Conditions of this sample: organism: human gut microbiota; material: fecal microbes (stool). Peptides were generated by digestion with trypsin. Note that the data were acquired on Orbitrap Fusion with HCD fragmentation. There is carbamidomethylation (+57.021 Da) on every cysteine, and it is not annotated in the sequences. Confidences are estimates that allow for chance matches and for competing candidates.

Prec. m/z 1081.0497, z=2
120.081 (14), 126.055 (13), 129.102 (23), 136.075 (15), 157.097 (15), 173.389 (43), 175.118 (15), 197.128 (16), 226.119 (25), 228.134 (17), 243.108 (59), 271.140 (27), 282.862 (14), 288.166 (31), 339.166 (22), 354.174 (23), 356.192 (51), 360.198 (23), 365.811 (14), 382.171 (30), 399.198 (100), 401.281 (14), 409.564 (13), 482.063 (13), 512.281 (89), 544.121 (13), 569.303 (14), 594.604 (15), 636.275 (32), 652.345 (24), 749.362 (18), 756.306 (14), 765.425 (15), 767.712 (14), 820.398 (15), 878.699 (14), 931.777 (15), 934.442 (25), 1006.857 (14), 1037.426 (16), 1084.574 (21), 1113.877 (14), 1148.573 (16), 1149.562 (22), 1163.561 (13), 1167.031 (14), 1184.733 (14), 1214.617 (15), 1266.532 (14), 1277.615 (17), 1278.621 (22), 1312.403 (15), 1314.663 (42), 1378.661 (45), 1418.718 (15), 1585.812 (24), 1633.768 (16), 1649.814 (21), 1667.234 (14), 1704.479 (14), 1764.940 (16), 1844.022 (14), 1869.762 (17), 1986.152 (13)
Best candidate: (carb)-LNQIGTLTETLNAIEM(ox)ANR
How sure: 90%
Elemental formula: C89H153N27O33S
Monoisotopic mass: 2160.0845 Da
Error: +0.2 ppm
Share of listed intensity explained: 51%
Cleavages seen: 14 of 18
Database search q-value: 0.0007
Residues the ladder does not order: T6-L7, T10-L11, E15-M16, A17-N18
Assignments:
120.081 14 n/a
126.055 13 n/a
129.102 23 a1
136.075 15 n/a
157.097 15 b1
173.389 43 n/a
175.118 15 y1
197.128 16 n/a
226.119 25 n/a
228.134 17 n/a
243.108 59 n/a
271.140 27 b2
282.862 14 n/a
288.166 31 n/a
339.166 22 n/a
354.174 23 n/a
356.192 51 int NQI
360.198 23 y3
365.811 14 n/a
382.171 30 b3-NH3
399.198 100 b3
401.281 14 n/a
409.564 13 n/a
482.063 13 n/a
512.281 89 b4
544.121 13 n/a
569.303 14 b5
594.604 15 n/a
636.275 32 y5
652.345 24 b6-H2O
749.362 18 y6
756.306 14 n/a
765.425 15 b7-H2O
767.712 14 n/a
820.398 15 y7
878.699 14 n/a
931.777 15 n/a
934.442 25 y8
1006.857 14 n/a
1037.426 16 n/a
1084.574 21 y10-CH4SO
1113.877 14 n/a
1148.573 16 y10
1149.562 22 n/a
1163.561 13 n/a
1167.031 14 n/a
1184.733 14 n/a
1214.617 15 n/a
1266.532 14 n/a
1277.615 17 y11
1278.621 22 y11 isotope
1312.403 15 n/a
1314.663 42 y12-CH4SO
1378.661 45 y12
1418.718 15 n/a
1585.812 24 y15-CH4SO
1633.768 16 n/a
1649.814 21 y15
1667.234 14 n/a
1704.479 14 n/a
1764.940 16 n/a
1844.022 14 n/a
1869.762 17 n/a
1986.152 13 n/a